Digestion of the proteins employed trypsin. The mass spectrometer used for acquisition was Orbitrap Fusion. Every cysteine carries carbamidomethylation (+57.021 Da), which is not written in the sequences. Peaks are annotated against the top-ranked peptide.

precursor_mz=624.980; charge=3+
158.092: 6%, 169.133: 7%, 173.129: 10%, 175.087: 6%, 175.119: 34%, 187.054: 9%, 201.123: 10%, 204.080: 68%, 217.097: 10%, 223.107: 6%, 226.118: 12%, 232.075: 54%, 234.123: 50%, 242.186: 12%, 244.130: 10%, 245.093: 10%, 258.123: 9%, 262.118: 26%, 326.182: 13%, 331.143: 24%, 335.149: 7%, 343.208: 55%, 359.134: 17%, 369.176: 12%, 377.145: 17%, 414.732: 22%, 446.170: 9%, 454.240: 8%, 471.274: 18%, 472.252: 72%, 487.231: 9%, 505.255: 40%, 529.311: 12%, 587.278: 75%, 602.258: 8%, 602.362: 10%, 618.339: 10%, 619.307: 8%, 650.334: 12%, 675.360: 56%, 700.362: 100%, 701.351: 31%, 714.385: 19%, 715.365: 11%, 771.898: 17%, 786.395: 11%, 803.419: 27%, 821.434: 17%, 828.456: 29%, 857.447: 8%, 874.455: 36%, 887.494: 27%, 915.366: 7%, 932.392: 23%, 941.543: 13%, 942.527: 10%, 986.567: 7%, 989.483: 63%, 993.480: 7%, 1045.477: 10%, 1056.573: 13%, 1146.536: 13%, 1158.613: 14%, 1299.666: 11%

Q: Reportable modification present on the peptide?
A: Nope.

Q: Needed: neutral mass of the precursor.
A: 1871.918 Da; that is (m/z − 1.00728) times 3.

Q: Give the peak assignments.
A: 175.12 [y1 +R], 343.21 [y3 +PA], 472.25 [y4 +E], 587.28 [y5 +D], 700.36 [y6 +I], 828.46 [y7 +K], 414.73 [y7^2], 941.54 [y8 +L], 471.27 [y8^2], 1056.57 [y9 +D], 1299.67 [y11 +GW], 650.33 [y11^2], 714.39 [y12^2 +K], 771.90 [y13^2 +D], 821.43 [y14^2 +V], 232.08 [b2 +CA], 331.14 [b3 +V], 446.17 [b4 +D], 932.39 [b8], 1045.48 [b9 +L], 701.35 [b12^2 +KID], 158.09 [y1-17], 326.18 [y3-17], 454.24 [y4-18], 915.37 [b8-17], 204.08 [a2], 619.31 [p-17^3], 242.19 [int. LK], 244.13 [int. DK], 359.13 [int. GWD], 487.23 [int. DKGW]

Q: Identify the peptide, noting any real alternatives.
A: CAVDKGWDLKIDEPAR [almost certain]
Likely also present: NFDAQGIGLCR, charge 2, m/z 625.80; its peaks: 262.12 [b2], 335.15 [y2], 377.15 [b3], 505.26 [y4], 618.34 [y5], 675.36 [y6], 803.42 [y7], 874.46 [y8], 989.48 [y9]